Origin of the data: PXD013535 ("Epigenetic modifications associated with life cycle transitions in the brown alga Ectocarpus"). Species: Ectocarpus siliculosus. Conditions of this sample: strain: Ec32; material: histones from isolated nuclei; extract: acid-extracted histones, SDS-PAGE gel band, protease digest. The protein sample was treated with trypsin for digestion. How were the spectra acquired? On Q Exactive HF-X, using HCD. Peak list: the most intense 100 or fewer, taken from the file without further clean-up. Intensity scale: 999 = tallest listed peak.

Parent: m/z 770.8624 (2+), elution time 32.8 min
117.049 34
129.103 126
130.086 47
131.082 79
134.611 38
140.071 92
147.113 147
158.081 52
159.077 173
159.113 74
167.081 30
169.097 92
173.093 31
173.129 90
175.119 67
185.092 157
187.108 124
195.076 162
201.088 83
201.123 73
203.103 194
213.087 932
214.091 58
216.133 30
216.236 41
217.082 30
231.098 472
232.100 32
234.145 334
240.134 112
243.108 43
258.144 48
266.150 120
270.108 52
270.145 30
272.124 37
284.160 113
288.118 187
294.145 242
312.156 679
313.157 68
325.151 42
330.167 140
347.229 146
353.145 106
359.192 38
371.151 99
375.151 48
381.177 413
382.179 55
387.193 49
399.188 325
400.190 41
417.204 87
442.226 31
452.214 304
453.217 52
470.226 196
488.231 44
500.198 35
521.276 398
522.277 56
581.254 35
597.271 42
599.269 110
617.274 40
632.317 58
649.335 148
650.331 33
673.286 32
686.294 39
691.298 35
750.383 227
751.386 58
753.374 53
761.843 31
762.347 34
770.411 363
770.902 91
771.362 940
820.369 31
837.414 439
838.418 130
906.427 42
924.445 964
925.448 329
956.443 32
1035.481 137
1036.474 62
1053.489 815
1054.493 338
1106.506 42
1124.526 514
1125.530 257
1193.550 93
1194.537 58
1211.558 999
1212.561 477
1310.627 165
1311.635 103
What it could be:
1) ETVSAESSTQC(pam)LSK	fairly confident
Formula: C61H105N17O27S
Mass error: +1.0 ppm
Backbone bonds with an ion: 12 of 13
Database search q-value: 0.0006
From protein: EF2, translation elongation factor 2 (EF2, D7FZQ6)
Protein positions: 604-617
Protein's organism: Ectocarpus siliculosus
Residues the ladder does not order: E1-T2
Assignments:
1211.56 y11
924.45 y8
213.09 b2-H2O
1053.49 y9
312.16 b3-H2O
1124.53 y10
1212.56 y11 iso1
231.10 b2
837.41 y7
521.28 y4
1054.49 y9 iso1
234.15 y2
925.45 y8 iso1
399.19 b4-H2O
1125.53 y10 iso1
750.38 y6
470.23 b5-H2O
203.10 a2
288.12 internal-SAE
159.08 internal-SA
1310.63 y12
649.34 y5
147.11 y1
347.23 y3
330.17 b3
1035.48 y9-H2O
838.42 y7 iso1
129.10 y1-H2O
187.11 internal-VS
240.13 internal-VSA-H2O
599.27 b6-H2O
1311.64 y12 iso1
1193.55 y11-H2O
169.10 internal-VS-H2O
173.13 internal-TV-CO
201.09 internal-AE
131.08 internal-SA-CO
159.11 internal-VS-CO
201.12 internal-TV
313.16 b3-H2O iso1
214.09 b2-H2O iso1
1194.54 y11-NH3
751.39 y6 iso1
522.28 y4 iso1
270.11 internal-SAE-H2O
258.14 internal-VSA
375.15 internal-SAES
130.09 y1-NH3
488.23 b5
597.27 y11-H2O^2
1106.51 y10-H2O
400.19 b4-H2O iso1
617.27 b6
686.29 b7-H2O
359.19 internal-TVSA
762.35 parent-NH3^2
232.10 b2 iso1
173.09 internal-AE-CO
217.08 internal-ES
216.13 y2-H2O